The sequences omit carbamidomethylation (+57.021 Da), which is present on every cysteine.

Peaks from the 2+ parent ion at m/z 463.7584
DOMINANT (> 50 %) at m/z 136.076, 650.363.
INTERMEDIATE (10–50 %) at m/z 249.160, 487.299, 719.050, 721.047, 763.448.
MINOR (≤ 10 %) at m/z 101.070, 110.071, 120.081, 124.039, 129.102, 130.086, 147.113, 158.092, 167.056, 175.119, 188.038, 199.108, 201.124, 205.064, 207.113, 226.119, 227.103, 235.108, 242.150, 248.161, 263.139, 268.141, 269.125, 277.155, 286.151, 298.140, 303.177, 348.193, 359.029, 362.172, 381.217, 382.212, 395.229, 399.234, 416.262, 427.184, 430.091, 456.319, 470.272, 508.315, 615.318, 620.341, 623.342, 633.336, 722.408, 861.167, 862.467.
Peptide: YLYALQR
Chance of being right: 0.99
Also possible: none close
Monoisotopic mass: 925.5022 Da; Mass error: +0.1 ppm; Bond coverage: 6 of 6; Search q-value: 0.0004; Precursor neutral mass: 925.502 Da; Order taken from the database: none
Interpreted peaks: 101.070 imm Q; 136.076 imm Y; 158.092 y(1)-NH3+; 175.119 y(1)+; 207.113 int. YA-CO; 235.108 int. YA; 242.150 int. LQ; 249.160 a(2)+; 277.155 b(2)+; 286.151 y(2)-NH3+; 303.177 y(2)+; 348.193 int. LYA; 399.234 y(3)-NH3+; 416.262 y(3)+; 470.272 y(4)-NH3+; 487.299 y(4)+; 633.336 y(5)-NH3+; 650.363 y(5)+; 763.448 y(6)+

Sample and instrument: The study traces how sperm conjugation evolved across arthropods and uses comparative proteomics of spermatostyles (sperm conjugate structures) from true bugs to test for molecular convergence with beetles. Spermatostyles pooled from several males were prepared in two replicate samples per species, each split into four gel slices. Recorded for this sample: organism: Cuerna striata; material: spermatostyles (pooled from several males); extract: SDS-PAGE gel slice, in-gel tryptic digest; fraction: gel slice 2. Enzyme used for proteolysis: trypsin. Acquisition was done on Orbitrap Fusion Lumos.